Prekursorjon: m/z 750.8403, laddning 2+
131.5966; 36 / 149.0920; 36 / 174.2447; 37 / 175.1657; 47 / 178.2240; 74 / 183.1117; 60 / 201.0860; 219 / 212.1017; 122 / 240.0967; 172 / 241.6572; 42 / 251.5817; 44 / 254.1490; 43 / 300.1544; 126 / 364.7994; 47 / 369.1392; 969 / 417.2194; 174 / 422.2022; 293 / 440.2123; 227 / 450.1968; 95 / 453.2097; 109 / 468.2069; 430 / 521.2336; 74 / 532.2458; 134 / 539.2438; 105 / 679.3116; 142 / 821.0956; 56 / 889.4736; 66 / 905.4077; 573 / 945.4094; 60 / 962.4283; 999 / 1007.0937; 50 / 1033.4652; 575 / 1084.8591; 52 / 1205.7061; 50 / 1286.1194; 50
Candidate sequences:
1. (pyro)-QGAEVAGPEFDANGR (prob. 0.99)
Mods: cyclisation to pyroglutamate on the N-terminus
Theoretical neutral mass: 1499.6641 Da
Error: +1.3 ppm
Explained intensity: 83%
Cleavages seen: 8 of 14
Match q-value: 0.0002
Stretches of unproven order: Q1-A3, P8-E9, A12-R15
Ion assignments:
131.5966; 36 n/a / 149.0920; 36 n/a / 174.2447; 37 n/a / 175.1657; 47 n/a / 178.2240; 74 n/a / 183.1117; 60 n/a / 201.0860; 219 int AE / 212.1017; 122 a(3)+ / 240.0967; 172 b(3)+ / 241.6572; 42 n/a / 251.5817; 44 n/a / 254.1490; 43 n/a / 300.1544; 126 int AEV / 364.7994; 47 n/a / 369.1392; 969 b(4)+ / 417.2194; 174 y(4)+ / 422.2022; 293 n/a / 440.2123; 227 a(5)+ / 450.1968; 95 b(5)-H2O+ / 453.2097; 109 y(8)++ / 468.2069; 430 b(5)+ / 521.2336; 74 b(6)-H2O+ / 532.2458; 134 y(5)+ / 539.2438; 105 b(6)+ / 679.3116; 142 y(6)+ / 821.0956; 56 n/a / 889.4736; 66 n/a / 905.4077; 573 y(8)+ / 945.4094; 60 y(9)-NH3+ / 962.4283; 999 y(9)+ / 1007.0937; 50 n/a / 1033.4652; 575 y(10)+ / 1084.8591; 52 n/a / 1205.7061; 50 n/a / 1286.1194; 50 n/a

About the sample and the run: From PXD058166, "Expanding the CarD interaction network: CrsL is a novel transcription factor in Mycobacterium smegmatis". Organism(s): Mycolicibacterium smegmatis. Sample conditions: material: cells; genotype: wild type (untagged); time: stationary phase (24 h); medium: Middlebrook 7H9 with 0.2% glycerol and 0.05% Tween 80; extract: anti-FLAG immunoprecipitation eluate. Enzyme used for proteolysis: trypsin. These are HCD spectra acquired on Orbitrap Fusion Lumos.